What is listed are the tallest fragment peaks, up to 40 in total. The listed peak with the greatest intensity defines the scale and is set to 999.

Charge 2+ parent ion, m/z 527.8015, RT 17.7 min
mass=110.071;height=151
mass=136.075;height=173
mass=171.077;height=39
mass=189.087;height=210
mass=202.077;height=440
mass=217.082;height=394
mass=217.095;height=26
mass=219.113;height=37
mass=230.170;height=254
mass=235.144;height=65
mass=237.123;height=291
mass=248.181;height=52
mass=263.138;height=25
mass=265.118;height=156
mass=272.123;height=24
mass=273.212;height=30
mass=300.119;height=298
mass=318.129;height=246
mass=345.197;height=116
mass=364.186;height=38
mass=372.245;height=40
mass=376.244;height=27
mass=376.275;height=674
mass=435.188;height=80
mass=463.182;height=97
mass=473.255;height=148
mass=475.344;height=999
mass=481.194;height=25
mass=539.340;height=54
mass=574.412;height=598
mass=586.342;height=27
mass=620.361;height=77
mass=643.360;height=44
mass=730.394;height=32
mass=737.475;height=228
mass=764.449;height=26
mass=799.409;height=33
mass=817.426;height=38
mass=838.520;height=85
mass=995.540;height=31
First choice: SETYVVK[TMT6plex], 0.99
Precursor error: -2.3 ppm
Explained intensity: 76%
Backbone bonds with an ion: 5 of 6
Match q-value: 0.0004
Neutral mass: 1053.588 Da
Annotation:
y2	475.344
y1	376.275
y3	574.412
b2	217.082
b3-H2O	300.119
int TY-CO	237.123
cleaved tag	230.170
b3	318.129
y4	737.475
a2	189.087
immonium Y	136.075
int TY	265.118
b4-H2O	463.182
y5	838.520
int YV-CO	235.144
int TYV	364.186
int YV	263.138
b4	481.194

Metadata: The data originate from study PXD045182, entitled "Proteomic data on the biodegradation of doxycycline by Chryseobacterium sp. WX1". The analysed material came from Chryseobacterium sp. P567. Recorded for this sample: strain: WX1; material: cells; time: 24 h; medium: doxycycline degradation medium. Proteolytic enzyme: trypsin. The instrument was Orbitrap Exploris 480, and the fragmentation method was HCD.